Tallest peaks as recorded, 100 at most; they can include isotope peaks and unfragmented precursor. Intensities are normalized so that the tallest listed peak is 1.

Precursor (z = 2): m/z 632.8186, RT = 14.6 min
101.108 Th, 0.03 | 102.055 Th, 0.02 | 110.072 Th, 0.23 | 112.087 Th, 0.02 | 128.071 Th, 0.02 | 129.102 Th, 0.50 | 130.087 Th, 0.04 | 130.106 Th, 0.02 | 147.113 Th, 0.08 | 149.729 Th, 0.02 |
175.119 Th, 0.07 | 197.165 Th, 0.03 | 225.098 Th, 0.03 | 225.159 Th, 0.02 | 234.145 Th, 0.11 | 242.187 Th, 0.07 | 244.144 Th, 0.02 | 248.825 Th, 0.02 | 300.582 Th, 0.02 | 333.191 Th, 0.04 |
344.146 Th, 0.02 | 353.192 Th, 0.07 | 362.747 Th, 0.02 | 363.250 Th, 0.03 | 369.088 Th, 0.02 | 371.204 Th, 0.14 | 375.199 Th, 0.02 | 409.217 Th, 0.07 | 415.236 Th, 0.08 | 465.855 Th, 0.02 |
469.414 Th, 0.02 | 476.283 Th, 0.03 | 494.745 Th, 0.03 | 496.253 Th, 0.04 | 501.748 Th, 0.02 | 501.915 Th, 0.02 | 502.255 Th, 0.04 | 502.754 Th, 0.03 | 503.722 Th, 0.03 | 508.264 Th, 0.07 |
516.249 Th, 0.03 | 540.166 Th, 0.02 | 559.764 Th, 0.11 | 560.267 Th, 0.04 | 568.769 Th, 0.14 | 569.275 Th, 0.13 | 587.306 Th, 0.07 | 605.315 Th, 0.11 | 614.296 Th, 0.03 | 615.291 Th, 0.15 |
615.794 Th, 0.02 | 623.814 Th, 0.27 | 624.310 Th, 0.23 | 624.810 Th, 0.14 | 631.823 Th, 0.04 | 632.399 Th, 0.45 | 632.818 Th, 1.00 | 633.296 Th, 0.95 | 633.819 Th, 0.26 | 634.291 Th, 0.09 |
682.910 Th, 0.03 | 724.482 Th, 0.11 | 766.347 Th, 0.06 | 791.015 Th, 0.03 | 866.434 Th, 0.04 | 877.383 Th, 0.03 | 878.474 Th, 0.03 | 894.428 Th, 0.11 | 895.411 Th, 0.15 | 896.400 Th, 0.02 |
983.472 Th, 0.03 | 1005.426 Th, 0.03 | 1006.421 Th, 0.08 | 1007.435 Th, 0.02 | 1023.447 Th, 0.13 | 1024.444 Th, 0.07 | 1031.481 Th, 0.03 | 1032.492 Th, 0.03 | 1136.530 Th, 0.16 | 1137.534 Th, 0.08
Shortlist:
1. KLQEEEHHSK [very strong]
Molecular formula: C53H85N17O19
Calculated monoisotopic mass: 1263.6208 Da
Precursor mass error: +1.5 ppm
Matched intensity: 56%
Protein: Filamin-A-interacting protein 1 (FILIP1, Q7Z7B0)
Residues: 410-419
Stretches of unproven order: Q3-E4
Peak identities: a1 101.108 | Imm-E 102.055 | Imm-H 110.072 | y1-H2O 129.102 | y1-NH3 130.087 | y1-H2O M+1 130.106 | y1 147.113 | int(HS) 225.098 | b2-NH3 225.159 | y2 234.145 | b2 242.187 | y3-H2O 353.192 | y3 371.204 | y8-NH3^2+ 503.722 | y4 508.264 | b8^2+ 516.249 | b9^2+ 559.764 | b9^2+ M+1 560.267 | y9^2+ 568.769 | y9^2+ M+1 569.275 | prec-H2O^2+ 623.814 | prec-H2O^2+ M+1 624.310 | prec-H2O^2+ M+2 624.810 | prec^2+ 632.818 | y6 766.347 | a7 866.434 | y7-H2O 877.383 | b7 894.428 | y8-H2O 1005.426 | y8-NH3 1006.421 | y8 1023.447 | y8 M+1 1024.444 | b8 1031.481 | b8 M+1 1032.492 | y9 1136.530 | y9 M+1 1137.534

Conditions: In terms of species, the sample is from Homo sapiens. Sample details: material: cell line; strain: OVISE. Digestion: trypsin. Note that fragmentation was by HCD.